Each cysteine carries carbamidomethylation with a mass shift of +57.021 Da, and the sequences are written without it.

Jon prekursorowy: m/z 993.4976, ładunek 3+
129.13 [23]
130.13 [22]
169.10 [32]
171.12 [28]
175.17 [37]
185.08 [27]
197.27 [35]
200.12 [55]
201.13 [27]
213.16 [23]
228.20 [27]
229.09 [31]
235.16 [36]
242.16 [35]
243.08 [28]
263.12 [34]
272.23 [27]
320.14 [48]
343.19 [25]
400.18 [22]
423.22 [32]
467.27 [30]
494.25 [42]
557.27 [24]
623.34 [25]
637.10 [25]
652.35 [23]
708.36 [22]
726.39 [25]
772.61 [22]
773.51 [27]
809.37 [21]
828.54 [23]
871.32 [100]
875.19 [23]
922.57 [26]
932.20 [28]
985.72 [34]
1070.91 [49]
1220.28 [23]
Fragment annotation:
423.22,y(3)+ +FEK
494.25,y(4)+ +A
623.34,y(5)+ +E
922.57,y(8)+ +DAI
871.32,y(16)++
985.72,y(19)++ +GGD
1070.91,y(21)++ +GI
809.37,y(24)+++ +TAI
263.12,b(2)+ +DF
320.14,b(3)+ +G
467.27,b(4)+ +F
726.39,b(7)+ +STA
129.13,y(1)-H2O+
708.36,b(7)-H2O+
235.16,a(2)+
Assignment: DFGFSTAIGIGGDPVIGTTHIDAIEAFEK
Est. probability: 0.90
Alternative assignments: nothing close
Chemical formula: C135H204N32O44
Mass error: +0.0 ppm
Intensity explained: 44%
From protein: Succinate--CoA ligase [ADP-forming] subunit alpha (sucD, A0R3M3)
Position in protein: 178-206
Protein's organism: Mycolicibacterium smegmatis
Observed mass: 2977.471 Da

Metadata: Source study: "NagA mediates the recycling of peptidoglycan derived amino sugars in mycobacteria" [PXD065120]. Derived from Mycolicibacterium smegmatis. Recorded for this sample: material: whole cells; medium: Middlebrook 7H9; time: mid-exponential phase (OD600 0.8); genotype: wild type. The sample was digested using trypsin. These spectra were measured on Orbitrap Fusion. Fragment m/z values are accurate only to about 0.5.